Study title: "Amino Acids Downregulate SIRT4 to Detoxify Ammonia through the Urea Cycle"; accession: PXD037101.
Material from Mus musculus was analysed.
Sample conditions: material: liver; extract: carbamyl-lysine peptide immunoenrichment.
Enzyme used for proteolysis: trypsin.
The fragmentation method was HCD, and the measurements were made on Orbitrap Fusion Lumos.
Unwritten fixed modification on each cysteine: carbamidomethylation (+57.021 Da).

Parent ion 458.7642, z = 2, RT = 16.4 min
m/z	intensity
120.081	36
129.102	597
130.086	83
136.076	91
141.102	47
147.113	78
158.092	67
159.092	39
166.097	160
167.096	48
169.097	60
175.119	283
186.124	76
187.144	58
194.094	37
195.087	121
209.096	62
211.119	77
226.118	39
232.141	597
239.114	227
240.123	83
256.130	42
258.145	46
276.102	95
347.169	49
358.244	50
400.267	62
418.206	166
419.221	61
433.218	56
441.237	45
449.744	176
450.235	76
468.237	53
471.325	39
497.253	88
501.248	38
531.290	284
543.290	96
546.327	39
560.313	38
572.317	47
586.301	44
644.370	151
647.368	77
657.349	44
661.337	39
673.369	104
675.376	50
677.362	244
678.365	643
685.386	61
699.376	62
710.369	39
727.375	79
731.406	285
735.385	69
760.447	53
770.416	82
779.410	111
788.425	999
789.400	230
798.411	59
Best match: KGSLLADGR [high, 99%]
Elemental formula: C38H69N13O13
Mass error: +0.1 ppm
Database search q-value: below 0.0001
Observed mass: 915.514 Da
Matched peaks: 788.43 [y8+] | 232.14 [y2+] | 731.41 [y7+] | 531.29 [y5+] | 175.12 [y1+] | 418.21 [y4+] | 644.37 [y6+] | 770.42 [y8-H2O+] | 186.12 [b2+] | 158.09 [y1-NH3+] | 685.39 [b7+] | 169.10 [b2-NH3+] | 347.17 [y3+] | 258.15 [GSL internal] | 256.13 [b3-NH3+]